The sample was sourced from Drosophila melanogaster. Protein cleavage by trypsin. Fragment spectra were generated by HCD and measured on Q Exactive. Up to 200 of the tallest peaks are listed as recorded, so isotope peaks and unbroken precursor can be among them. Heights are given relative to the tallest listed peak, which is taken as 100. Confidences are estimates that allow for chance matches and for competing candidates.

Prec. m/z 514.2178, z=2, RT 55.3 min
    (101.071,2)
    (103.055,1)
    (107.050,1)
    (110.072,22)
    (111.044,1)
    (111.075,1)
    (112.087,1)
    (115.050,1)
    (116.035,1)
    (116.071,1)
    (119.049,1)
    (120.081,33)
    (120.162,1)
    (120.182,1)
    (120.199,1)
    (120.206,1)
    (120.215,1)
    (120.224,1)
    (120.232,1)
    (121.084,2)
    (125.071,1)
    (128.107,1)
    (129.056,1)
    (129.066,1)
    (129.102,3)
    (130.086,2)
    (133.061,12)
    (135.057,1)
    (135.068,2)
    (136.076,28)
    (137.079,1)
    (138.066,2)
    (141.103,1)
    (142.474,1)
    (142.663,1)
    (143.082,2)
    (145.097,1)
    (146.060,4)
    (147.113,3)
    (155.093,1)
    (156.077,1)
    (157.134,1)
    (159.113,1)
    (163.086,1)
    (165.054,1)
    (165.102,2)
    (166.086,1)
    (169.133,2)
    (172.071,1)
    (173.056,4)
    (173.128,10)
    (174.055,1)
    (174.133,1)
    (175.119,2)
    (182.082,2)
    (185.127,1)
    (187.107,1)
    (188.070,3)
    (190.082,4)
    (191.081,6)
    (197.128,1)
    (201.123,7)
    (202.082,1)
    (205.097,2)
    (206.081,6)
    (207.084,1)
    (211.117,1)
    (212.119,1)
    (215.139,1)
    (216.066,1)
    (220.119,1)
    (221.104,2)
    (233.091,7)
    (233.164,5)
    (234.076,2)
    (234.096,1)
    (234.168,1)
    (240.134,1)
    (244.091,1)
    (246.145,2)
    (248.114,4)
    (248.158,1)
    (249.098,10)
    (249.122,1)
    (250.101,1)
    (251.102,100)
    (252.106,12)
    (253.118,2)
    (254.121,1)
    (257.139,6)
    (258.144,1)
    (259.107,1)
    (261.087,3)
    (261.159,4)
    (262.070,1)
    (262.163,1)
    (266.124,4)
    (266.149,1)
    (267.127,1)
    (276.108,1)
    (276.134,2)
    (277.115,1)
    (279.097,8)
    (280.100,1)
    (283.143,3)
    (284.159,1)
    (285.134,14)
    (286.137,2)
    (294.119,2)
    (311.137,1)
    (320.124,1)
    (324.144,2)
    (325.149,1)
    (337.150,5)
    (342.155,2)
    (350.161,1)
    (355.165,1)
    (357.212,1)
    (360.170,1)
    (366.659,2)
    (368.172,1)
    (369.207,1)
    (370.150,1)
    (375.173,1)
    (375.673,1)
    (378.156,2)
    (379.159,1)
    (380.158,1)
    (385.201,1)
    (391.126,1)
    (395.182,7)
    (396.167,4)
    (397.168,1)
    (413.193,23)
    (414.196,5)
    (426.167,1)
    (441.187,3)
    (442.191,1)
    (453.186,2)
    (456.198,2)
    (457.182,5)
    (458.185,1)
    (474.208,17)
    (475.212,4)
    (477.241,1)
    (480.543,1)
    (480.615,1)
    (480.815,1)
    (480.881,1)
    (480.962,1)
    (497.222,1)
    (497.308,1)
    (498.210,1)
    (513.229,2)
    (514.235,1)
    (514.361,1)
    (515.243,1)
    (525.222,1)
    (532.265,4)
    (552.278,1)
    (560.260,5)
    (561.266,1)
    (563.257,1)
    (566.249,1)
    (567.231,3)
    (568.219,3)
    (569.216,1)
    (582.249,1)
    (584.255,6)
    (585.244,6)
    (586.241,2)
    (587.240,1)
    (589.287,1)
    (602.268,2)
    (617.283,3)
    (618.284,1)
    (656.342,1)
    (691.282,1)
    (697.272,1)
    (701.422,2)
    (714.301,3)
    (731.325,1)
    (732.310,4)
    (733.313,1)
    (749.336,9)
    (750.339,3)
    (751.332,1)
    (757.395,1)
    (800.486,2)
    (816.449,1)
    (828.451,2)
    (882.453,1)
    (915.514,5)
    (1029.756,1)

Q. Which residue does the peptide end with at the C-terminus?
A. N, asparagine.

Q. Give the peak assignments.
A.
101.071 → Q immonium
110.072 → H immonium
111.075 → H immonium iso1
115.050 → y1-H2O
116.035 → y1-NH3
120.081 → F immonium
133.061 → y1
136.076 → Y immonium
137.079 → Y immonium iso1
172.071 → y2-H2O
173.056 → y2-NH3
190.082 → y2
205.097 → FG internal
251.102 → a2
252.106 → a2 iso1
257.139 → HF-CO internal
258.144 → HF-CO internal iso1
261.087 → b2-H2O
266.124 → QH internal
267.127 → QH internal iso1
276.134 → FQ internal
279.097 → b2
280.100 → b2 iso1
283.143 → YF-CO internal
285.134 → HF internal
286.137 → HF internal iso1
311.137 → YF internal
320.124 → y3-NH3
337.150 → y3
342.155 → HFG internal
366.659 → y6-NH3 2+
375.173 → y6 2+
375.673 → y6 2+ iso1
413.193 → FQH internal
414.196 → FQH internal iso1
426.167 → b3
456.198 → y4-H2O
457.182 → y4-NH3
458.185 → y4-NH3 iso1
474.208 → y4
475.212 → y4 iso1
560.260 → FQHF internal
561.266 → FQHF internal iso1
585.244 → y5-NH3
602.268 → y5
691.282 → b5
732.310 → y6-NH3
733.313 → y6-NH3 iso1
749.336 → y6
750.339 → y6 iso1

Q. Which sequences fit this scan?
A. DYFQHFGN
Chance of being right: 99%

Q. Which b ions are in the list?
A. b2, b3 and b5.

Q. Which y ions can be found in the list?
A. y1, y2, y3, y4, y5 and y6.

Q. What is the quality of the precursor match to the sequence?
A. The expected m/z is 514.2170, making the error +1.5 ppm.

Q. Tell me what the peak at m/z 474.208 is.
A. At m/z 474.208: y4, corresponding to the last 4 residues (HFGN), charge 1+.